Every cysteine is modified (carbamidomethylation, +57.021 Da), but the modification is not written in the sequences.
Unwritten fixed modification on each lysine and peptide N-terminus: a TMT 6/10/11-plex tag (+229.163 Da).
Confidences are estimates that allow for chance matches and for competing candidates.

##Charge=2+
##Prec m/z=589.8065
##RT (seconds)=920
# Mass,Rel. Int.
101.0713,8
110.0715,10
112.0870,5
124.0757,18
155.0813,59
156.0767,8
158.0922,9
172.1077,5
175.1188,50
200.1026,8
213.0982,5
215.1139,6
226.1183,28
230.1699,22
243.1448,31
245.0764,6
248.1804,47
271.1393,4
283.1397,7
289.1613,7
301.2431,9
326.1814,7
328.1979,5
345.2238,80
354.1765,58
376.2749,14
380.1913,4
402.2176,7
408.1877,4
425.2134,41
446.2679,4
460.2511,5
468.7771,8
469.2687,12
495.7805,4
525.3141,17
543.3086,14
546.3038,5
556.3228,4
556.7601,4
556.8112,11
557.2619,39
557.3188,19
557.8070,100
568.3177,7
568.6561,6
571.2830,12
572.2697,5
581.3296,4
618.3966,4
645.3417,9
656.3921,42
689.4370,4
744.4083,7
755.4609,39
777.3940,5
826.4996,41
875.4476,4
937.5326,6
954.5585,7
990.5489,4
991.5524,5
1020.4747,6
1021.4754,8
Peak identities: 112.0870 -> imm R-NH3; 158.0922 -> y1-NH3; 175.1188 -> y1; 230.1699 -> intact tag; 380.1913 -> y7-H2O++; 402.2176 -> b2; 645.3417 -> b5; 744.4083 -> b6; 777.3940 -> y7; 875.4476 -> b7
Suggested sequence: GDTAAVMER [90%]
Chemical formula: C45[13C]4H84N13[15N]O17S | Calculated monoisotopic mass: 1177.5964 Da | Mass error: +1.7 ppm | Explained intensity: 12% | Cleavages seen: 5 of 8 | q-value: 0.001 | Observed mass: 1177.598 Da | Residues the ladder does not order: G1-D2, T3-A5

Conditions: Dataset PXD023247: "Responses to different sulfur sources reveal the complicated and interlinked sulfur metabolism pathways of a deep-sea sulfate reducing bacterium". In terms of species, the sample is from Oceanidesulfovibrio marinus. Conditions of this sample: run type: fraction series; strain: CS1; material: cells. The digesting enzyme was trypsin. Acquisition: HCD on Q Exactive Plus.